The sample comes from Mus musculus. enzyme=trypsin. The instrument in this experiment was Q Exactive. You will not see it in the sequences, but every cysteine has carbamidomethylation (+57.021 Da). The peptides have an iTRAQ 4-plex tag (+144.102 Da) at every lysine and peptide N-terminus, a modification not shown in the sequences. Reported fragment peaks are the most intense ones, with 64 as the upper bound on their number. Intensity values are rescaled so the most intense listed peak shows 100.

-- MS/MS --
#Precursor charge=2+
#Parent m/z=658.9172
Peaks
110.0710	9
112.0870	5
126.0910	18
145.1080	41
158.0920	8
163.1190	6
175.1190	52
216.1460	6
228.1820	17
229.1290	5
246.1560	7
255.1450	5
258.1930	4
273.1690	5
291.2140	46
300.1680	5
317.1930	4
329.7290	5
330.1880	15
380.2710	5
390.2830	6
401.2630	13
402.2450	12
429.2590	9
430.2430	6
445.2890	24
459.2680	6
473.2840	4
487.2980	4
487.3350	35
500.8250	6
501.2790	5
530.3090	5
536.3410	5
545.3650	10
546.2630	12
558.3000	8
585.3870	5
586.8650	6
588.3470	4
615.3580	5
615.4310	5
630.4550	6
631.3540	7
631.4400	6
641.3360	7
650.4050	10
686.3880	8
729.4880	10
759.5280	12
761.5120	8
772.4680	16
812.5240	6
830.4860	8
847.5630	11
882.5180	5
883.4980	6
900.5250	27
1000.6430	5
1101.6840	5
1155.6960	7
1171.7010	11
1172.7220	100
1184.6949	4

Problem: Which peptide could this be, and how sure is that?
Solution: ANVEKPVK (99%)

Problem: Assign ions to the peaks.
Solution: y1 at 291.2140 | y2 at 390.2830 | y3 at 487.3350 | y4 at 759.5280 | y4^2 at 380.2710 | y7 at 1101.6840 | b1 at 216.1460 | b2 at 330.1880 | b3 at 429.2590 | b4 at 558.3000 | a3 at 401.2630 | prec-NH3^2 at 650.4050 | int NVEK at 615.3580 | cleaved tag at 145.1080

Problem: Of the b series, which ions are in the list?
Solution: b1, b2, b3 and b4.

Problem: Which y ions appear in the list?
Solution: y1, y2, y3, y4 and y7.

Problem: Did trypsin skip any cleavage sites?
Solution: Zero.

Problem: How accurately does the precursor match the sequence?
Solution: Error +0.7 ppm vs. calculated m/z 658.9167.